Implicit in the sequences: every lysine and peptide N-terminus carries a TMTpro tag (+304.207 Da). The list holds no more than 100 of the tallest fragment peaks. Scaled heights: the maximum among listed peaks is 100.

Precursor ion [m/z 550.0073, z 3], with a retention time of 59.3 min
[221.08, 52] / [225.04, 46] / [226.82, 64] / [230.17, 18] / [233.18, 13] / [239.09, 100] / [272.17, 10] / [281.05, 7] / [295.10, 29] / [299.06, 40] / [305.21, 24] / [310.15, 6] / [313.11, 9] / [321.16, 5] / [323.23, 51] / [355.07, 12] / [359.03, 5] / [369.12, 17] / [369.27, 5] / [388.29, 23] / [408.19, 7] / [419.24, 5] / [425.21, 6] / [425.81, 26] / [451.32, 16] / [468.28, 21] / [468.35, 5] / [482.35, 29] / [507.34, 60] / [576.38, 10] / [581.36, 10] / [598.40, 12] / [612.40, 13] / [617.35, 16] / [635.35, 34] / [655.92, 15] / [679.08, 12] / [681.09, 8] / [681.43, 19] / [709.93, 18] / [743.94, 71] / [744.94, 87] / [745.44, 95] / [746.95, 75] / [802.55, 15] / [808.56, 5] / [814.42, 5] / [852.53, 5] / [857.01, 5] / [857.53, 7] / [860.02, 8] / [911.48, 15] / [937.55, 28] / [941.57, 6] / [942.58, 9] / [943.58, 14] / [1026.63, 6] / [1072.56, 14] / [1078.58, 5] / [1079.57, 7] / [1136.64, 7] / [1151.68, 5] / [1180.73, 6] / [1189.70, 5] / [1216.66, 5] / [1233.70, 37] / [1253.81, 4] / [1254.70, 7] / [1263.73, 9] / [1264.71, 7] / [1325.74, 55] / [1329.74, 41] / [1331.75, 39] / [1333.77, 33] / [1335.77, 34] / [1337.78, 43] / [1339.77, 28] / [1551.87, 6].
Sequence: YLKPISYR - 90%
Modifications: only the fixed ones | Chemical formula: C66[13C]14H128N14[15N]4O18 | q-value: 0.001 | Protein match: PNPLA domain-containing protein (Bd3882, Q6MGP2) | Observed mass: 1647.000 Da
Ion assignments:
| m/z | ion |
|---|---|
| 425.21 | y3 |
| 635.35 | y5 |
| 1180.73 | y7 |
| 468.28 | b1 |
| 581.36 | b2 |
| 507.34 | b3^2 |
| 612.40 | b5^2 |
| 655.92 | b6^2 |
| 321.16 | y2-NH3 |
| 408.19 | y3-NH3 |
| 305.21 | intact tag |

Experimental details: The biological source of the sample is Bdellovibrio bacteriovorus HD100. Conditions of this sample: strain: HD100 and K-12 MG1655; material: cell pellet; genotype: wild type; medium: Ca/HEPES buffer. The digestion used trypsin. The mass spectrometer was Orbitrap Fusion Lumos.